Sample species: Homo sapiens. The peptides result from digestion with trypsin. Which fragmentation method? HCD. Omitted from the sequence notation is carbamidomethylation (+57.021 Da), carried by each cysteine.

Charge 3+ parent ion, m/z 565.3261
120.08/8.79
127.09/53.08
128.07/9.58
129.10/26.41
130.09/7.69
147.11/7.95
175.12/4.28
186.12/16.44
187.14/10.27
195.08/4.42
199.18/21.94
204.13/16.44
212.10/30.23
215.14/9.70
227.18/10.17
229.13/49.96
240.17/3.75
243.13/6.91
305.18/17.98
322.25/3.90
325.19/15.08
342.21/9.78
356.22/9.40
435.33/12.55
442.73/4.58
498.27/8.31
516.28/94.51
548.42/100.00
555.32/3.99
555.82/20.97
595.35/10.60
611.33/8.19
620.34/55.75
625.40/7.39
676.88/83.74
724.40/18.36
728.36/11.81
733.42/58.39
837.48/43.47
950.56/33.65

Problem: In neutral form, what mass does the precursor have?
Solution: M = (m/z − 1.00728) × 3 = 1692.956 Da.

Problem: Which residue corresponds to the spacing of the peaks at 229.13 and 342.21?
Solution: They sit 113.08 apart, and that matches leucine or isoleucine (L/I) (residue mass 113.08).

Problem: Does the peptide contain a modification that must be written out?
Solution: Yes, the following: carbamylation on the N-terminus.

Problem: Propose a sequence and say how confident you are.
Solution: [Carbamyl]-GKILELLRPDPNTGK (prob. 99%)

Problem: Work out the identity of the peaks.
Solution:
516.28  y(5)
676.88  y(12)^2+
733.42  y(13)^2+
620.34  y(11)^2+
229.13  b(2)
212.10  b(2)-17
129.10  y(1)-18
199.18  int IL-28
555.82  y(10)^2+
305.18  y(3)
186.12  y(2)-18
204.13  y(2)
325.19  b(3)-17
728.36  y(7)
227.18  int IL
342.21  b(3)
215.14  int LE-28
356.22  int ILE
498.27  y(5)-18
611.33  y(11)-18^2+
147.11  y(1)
130.09  y(1)-17
243.13  int LE
442.73  y(8)^2+

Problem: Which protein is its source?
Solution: Splicing factor 3B subunit 3 (SF3B3, Q15393), residues 35 to 49.

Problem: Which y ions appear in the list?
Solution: y1, y2, y3, y5, y7, y8, y10, y11, y12 and y13.